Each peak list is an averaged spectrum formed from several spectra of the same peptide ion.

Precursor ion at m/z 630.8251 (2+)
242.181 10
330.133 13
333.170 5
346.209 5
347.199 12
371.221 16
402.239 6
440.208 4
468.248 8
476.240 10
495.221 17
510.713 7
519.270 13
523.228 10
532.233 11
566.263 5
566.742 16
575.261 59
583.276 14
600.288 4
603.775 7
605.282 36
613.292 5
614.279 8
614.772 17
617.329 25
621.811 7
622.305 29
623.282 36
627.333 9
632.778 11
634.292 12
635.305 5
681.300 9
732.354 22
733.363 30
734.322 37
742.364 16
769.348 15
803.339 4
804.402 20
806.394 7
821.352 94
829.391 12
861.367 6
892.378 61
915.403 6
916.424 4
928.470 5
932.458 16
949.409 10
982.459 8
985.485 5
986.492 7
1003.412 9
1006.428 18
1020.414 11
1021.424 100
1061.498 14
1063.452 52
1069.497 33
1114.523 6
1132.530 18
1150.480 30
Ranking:
  KAEQAVDSVGEK (confident, 99%)
Calculated mass: 1259.6357 Da | Explained intensity: 20% | Order taken from the database: none
Peaks accounted for: 333.170: y3, 440.208: b4-NH3, 519.270: y5, 621.811: precursor-H2O²⁺, 622.305: precursor-NH3²⁺, 627.333: b6, 634.292: y6, 635.305: y6 isotope, 733.363: y7, 742.364: b7, 804.402: y8, 829.391: b8, 928.470: b9, 932.458: y9, 985.485: b10, 1061.498: y10, 1114.523: b11, 1132.530: y11

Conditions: This sample is of Zea mays origin. Note that fragmentation was by CID.